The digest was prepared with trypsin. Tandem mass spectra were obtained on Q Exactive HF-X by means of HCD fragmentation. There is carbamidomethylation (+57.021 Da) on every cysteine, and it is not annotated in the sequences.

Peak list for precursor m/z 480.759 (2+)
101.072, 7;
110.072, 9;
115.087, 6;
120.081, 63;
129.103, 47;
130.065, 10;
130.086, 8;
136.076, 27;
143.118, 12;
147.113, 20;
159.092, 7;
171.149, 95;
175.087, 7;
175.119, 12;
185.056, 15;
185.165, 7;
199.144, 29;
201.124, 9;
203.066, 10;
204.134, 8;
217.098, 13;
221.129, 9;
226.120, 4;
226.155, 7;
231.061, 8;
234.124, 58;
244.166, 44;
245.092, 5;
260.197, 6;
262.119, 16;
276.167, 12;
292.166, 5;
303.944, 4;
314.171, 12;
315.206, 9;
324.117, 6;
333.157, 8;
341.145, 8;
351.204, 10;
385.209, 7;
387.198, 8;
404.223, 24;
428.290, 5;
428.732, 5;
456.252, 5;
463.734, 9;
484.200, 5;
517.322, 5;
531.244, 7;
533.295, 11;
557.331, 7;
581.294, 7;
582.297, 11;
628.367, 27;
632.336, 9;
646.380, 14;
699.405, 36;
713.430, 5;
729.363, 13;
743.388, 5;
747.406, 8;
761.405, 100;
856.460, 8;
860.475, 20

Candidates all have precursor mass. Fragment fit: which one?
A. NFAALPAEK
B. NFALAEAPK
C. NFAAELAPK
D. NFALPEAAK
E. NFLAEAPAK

NFAAELAPK, candidate C.

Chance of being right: 0.90
Peak labels:
  120.081 imm(F)
  129.103 y1-H2O
  130.086 y1-NH3
  147.113 y1
  226.155 y2-H2O
  234.124 a2
  244.166 y2
  245.092 b2-NH3
  262.119 b2
  314.171 internal AEL
  315.206 y3
  333.157 b3
  385.209 internal AAEL
  428.290 y4
  557.331 y5
  628.367 y6
  699.405 y7